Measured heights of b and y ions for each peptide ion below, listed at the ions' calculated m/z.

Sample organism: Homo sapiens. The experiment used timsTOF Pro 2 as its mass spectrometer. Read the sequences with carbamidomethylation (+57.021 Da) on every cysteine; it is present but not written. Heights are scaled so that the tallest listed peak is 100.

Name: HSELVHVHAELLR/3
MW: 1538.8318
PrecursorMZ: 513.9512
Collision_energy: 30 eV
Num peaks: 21
352.180 100 b6 2+
369.716 89 y6 2+
401.287 37 y3
419.251 69 y7 2+
467.225 51 b4
487.780 42 y8 2+
530.330 71 y4
566.293 55 b5
570.283 81 b10 2+
601.367 28 y5
626.825 65 b11 2+
658.378 56 y11 2+
701.894 49 y12 2+
703.352 27 b6
738.426 57 y6
802.421 52 b7
837.494 80 y7
974.553 66 y8
1073.621 26 y9
1186.705 22 y10
1402.780 5 y12

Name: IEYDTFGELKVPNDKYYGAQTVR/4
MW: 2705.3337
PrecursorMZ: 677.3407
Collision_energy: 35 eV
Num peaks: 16
375.235 84 y3
521.224 78 b4
574.331 45 y5
600.804 48 y10 2+
631.352 46 y6
706.352 89 y12 2+
794.416 67 y7
819.934 53 y14 2+
876.476 61 y15 2+
955.404 46 b8
957.479 100 y8
969.508 21 y17 2+
1043.042 54 y18 2+
1093.566 65 y19 2+
1196.583 39 b10
1411.696 21 y12

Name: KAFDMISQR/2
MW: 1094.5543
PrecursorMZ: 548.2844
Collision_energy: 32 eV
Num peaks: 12
347.208 23 b3
390.210 54 y3
462.235 35 b4
503.294 38 y4
593.275 24 b5
634.334 67 y5
706.359 24 b6
749.361 100 y6
793.391 27 b7
896.429 80 y7
921.450 33 b8
967.467 68 y8

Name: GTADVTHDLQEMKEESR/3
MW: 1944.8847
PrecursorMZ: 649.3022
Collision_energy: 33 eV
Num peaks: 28
345.140 63 b4
390.189 58 y6 2+
391.194 64 y3
399.175 50 b8 2+
444.209 75 b5
454.711 65 y7 2+
520.236 67 y4
575.282 47 y9 2+
584.267 63 b11 2+
632.796 81 y10 2+
648.331 18 y5
682.315 30 b7
701.325 100 y11 2+
751.849 83 y12 2+
779.372 37 y6
797.342 44 b8
801.383 24 y13 2+
842.878 92 b15 2+
858.896 19 y14 2+
886.394 60 b16 2+
894.415 57 y15 2+
908.414 11 y7
910.427 39 b9
1036.473 60 y8
1149.557 42 y9
1167.528 10 b11
1264.584 25 y10
1298.568 30 b12

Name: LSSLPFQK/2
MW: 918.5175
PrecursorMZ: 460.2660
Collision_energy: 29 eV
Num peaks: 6
275.171 30 y2
422.240 45 y3
519.293 100 y4
632.377 34 y5
719.409 42 y6
806.441 18 y7

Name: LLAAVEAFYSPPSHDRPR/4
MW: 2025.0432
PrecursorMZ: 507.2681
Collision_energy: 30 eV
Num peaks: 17
272.172 86 y2
369.250 48 b4
384.199 62 y6 2+
428.273 63 y3
432.725 75 y7 2+
481.252 100 y8 2+
524.768 29 y9 2+
597.361 41 b6
606.299 90 y10 2+
668.398 33 b7
679.834 63 y11 2+
779.873 61 y13 2+
815.466 14 b8
829.408 65 y14 2+
864.443 59 y7
926.473 50 b17 2+
961.496 7 y8

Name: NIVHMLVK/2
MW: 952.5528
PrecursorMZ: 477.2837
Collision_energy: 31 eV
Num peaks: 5
359.265 42 y3
464.262 42 b4
627.365 39 y5
708.386 32 b6
726.433 100 y6

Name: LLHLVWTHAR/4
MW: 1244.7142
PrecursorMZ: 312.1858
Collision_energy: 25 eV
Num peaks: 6
383.215 100 y3
484.263 18 y4
510.280 82 y8 2+
670.342 88 y5
769.410 56 y6
882.494 71 y7

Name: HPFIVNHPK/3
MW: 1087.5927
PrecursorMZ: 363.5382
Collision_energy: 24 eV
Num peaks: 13
235.119 4 b2
244.166 26 y2
381.224 40 y3
382.187 44 b3
476.274 36 y8 2+
495.267 100 y4
495.271 35 b4
594.336 21 y5
594.340 71 b5
707.420 38 y6
708.383 30 b6
845.442 47 b7
854.488 19 y7